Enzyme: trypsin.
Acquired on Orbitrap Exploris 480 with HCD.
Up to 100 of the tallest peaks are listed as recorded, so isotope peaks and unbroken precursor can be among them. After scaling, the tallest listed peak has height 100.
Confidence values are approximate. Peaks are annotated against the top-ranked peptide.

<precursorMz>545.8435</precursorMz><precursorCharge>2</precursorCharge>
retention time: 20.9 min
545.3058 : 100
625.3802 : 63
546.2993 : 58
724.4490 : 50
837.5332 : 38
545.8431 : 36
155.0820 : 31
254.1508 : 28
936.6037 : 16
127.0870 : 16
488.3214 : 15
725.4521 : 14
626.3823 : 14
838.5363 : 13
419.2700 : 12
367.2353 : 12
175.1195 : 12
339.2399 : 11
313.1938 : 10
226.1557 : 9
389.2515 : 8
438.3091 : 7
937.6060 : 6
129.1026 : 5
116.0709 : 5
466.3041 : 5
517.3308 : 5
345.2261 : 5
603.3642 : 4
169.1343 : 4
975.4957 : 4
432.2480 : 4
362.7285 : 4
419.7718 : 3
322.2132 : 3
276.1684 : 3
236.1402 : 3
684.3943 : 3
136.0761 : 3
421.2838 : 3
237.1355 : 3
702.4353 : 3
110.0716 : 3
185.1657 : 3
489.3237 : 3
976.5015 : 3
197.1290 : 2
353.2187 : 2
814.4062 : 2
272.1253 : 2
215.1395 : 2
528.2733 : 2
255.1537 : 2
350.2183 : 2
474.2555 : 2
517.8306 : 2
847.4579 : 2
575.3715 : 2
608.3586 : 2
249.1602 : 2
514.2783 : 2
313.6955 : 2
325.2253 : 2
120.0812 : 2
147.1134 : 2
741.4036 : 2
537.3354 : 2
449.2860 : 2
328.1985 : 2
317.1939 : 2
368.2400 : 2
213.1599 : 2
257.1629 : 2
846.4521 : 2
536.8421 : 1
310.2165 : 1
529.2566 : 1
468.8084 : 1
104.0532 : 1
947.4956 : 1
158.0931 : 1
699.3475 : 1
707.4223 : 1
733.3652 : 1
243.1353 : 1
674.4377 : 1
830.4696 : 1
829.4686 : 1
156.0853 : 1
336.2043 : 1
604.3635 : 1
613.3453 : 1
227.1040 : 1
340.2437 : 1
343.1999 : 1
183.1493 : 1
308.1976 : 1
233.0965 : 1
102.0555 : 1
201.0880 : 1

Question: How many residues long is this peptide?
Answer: It has 10 residues.

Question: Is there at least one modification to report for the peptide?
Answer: No, none to report.

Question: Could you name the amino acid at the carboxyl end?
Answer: R, arginine.

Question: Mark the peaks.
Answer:
- 110.07: Imm-H
- 127.09: a2
- 155.08: b2
- 156.09: b2 M+1
- 158.09: y1-NH3
- 169.13: int PV-CO
- 175.12: y1
- 185.17: int VL-CO
- 197.13: int PV
- 213.16: int VL
- 215.14: int LT
- 226.16: a3
- 236.14: b3-H2O
- 237.14: int VH
- 254.15: b3
- 255.15: b3 M+1
- 276.17: y2
- 310.22: int PVL
- 313.19: y5^2+
- 313.70: y5^2+ M+1
- 336.20: int VHV
- 339.24: a4
- 340.24: a4 M+1
- 350.22: int LVH
- 362.73: y6^2+
- 367.24: b4
- 368.24: b4 M+1
- 389.25: y3
- 419.27: y7^2+
- 419.77: y7^2+ M+1
- 438.31: a5
- 449.29: int VLVH
- 466.30: b5
- 468.81: y8^2+
- 488.32: y4
- 489.32: y4 M+1
- 517.33: y9^2+
- 517.83: y9^2+ M+1
- 536.84: precursor-H2O^2+
- 545.84: precursor^2+
- 575.37: a6
- 603.36: b6
- 604.36: b6 M+1
- 608.36: y5-NH3
- 625.38: y5
- 626.38: y5 M+1
- 674.44: a7
- 702.44: b7
- 707.42: y6-NH3
- 724.45: y6
- 725.45: y6 M+1
- 837.53: y7
- 838.54: y7 M+1
- 936.60: y8
- 937.61: y8 M+1

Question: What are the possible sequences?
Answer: GPVLVHVLTR [99%]

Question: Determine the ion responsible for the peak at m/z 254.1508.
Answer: The m/z 254.1508 peak is b3, meaning the first 3 residues (GPV), charge 1+.

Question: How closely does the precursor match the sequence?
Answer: The theoretical value, m/z 545.8402, yields a relative error of +6.0 ppm.

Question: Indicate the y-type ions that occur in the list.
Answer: y1, y2, y3, y4, y5, y6, y7, y8 and y9.